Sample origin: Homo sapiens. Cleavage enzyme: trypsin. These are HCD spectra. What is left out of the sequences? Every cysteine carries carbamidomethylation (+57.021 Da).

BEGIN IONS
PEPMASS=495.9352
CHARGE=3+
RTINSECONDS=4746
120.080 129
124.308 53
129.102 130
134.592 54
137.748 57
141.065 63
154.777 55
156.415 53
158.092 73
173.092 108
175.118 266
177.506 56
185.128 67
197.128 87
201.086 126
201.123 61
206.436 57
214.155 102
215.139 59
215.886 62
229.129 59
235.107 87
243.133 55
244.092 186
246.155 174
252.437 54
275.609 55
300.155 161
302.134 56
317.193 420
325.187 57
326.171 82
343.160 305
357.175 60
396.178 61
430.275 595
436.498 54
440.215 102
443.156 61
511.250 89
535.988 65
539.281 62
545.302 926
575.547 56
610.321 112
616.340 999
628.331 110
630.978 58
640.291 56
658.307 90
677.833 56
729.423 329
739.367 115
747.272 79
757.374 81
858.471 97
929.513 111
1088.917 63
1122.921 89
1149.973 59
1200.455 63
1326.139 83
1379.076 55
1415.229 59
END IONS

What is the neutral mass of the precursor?
The neutral mass is 1484.784 Da, from (m/z − 1.00728) × 3.

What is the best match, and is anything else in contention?
VDQLTAQ[Deamidated]LADLAAR
Probability: 0.99
Could also be: none found

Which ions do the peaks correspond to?
158.092 = y1-NH3, 173.092 = int TA, 175.118 = y1, 185.128 = int LA, 197.128 = int LT-H2O, 201.086 = int AQ[Deamidated], 215.139 = int LT, 229.129 = y2-NH3, 243.133 = int Q[Deamidated]L, 244.092 = int DQ, 246.155 = y2, 300.155 = int LAD, 302.134 = int TAQ[Deamidated], 317.193 = y3, 343.160 = b3, 357.175 = int DQL, 430.275 = y4, 539.281 = b5-H2O, 545.302 = y5, 610.321 = b6-H2O, 616.340 = y6, 628.331 = b6, 729.423 = y7, 757.374 = b7, 858.471 = y8

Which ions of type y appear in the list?
y1, y2, y3, y4, y5, y6, y7 and y8.